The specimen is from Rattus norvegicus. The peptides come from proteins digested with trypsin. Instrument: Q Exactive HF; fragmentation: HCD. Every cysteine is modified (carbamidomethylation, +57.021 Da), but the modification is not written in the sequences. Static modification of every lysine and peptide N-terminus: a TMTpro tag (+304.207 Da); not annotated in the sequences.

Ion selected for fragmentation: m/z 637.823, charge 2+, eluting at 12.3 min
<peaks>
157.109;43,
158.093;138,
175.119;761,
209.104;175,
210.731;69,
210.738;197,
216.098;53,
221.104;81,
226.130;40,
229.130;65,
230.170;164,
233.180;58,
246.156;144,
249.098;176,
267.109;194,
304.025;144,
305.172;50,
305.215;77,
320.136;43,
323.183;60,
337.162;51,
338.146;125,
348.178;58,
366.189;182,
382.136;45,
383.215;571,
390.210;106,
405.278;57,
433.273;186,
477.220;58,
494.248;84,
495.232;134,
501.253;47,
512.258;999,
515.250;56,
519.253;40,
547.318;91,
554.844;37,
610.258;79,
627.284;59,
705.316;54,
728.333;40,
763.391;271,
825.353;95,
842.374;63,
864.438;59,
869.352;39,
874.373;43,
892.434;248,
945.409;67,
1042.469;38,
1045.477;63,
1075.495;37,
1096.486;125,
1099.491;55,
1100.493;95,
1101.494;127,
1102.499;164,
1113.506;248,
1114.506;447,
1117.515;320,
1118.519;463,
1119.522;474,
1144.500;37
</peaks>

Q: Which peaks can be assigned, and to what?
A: {"175.119": "y1", "246.156": "y2", "383.215": "y3", "512.258": "y4", "627.284": "y5", "728.333": "y6", "842.374": "y7", "433.273": "b1", "547.318": "b2", "763.391": "b4", "892.434": "b5", "515.250": "b6++", "157.109": "y1-H2O", "158.093": "y1-NH3", "229.130": "y2-NH3", "366.189": "y3-NH3", "494.248": "y4-H2O", "495.232": "y4-NH3", "610.258": "y5-NH3", "825.353": "y7-NH3", "405.278": "a1", "864.438": "a5", "209.104": "internal HA", "216.098": "internal NT", "249.098": "internal EH-H2O", "267.109": "internal EH", "320.136": "internal EHA-H2O", "338.146": "internal EHA", "382.136": "internal DEH", "305.215": "intact tag"}

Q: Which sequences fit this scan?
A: QNTDEHAR
Est. probability: 0.99
Not ruled out: nothing close

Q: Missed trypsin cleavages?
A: Missed cleavages: none.